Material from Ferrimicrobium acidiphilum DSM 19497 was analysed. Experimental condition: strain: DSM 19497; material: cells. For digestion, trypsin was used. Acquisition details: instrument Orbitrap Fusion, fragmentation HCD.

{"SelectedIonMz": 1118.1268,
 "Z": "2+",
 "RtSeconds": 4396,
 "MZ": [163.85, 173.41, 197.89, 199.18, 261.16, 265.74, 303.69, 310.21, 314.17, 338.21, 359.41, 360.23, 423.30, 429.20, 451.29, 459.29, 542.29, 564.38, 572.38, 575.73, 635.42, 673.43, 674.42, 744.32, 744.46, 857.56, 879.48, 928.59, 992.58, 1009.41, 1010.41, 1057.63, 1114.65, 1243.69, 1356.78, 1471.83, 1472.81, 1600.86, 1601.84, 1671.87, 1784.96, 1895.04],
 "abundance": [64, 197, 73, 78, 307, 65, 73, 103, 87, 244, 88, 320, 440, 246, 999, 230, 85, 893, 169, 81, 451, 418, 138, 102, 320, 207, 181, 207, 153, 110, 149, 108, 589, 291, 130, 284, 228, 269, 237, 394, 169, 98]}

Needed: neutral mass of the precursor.
The m/z less the proton mass (1.00728), all multiplied by 2, is 2234.239 Da.

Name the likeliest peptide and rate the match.
(-17.03)-QLLIIAEDLEGEALATLVVNK (0.99)

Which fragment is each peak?
m/z 261.16: y2
m/z 310.21: a3
m/z 314.17: int. IAE
m/z 338.21: b3
m/z 360.23: y3
m/z 423.30: a4
m/z 429.20: int. IAED
m/z 451.29: b4
m/z 459.29: y4
m/z 564.38: b5
m/z 572.38: y5
m/z 635.42: b6
m/z 673.43: y6
m/z 744.46: y7
m/z 857.56: y8
m/z 879.48: b8
m/z 928.59: y9
m/z 992.58: b9
m/z 1057.63: y10
m/z 1114.65: y11
m/z 1243.69: y12
m/z 1356.78: y13
m/z 1471.83: y14
m/z 1600.86: y15
m/z 1671.87: y16
m/z 1784.96: y17

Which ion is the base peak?
The peak at m/z 451.29 belongs to b4, i.e. the first 4 residues (QLLI), charge 1+.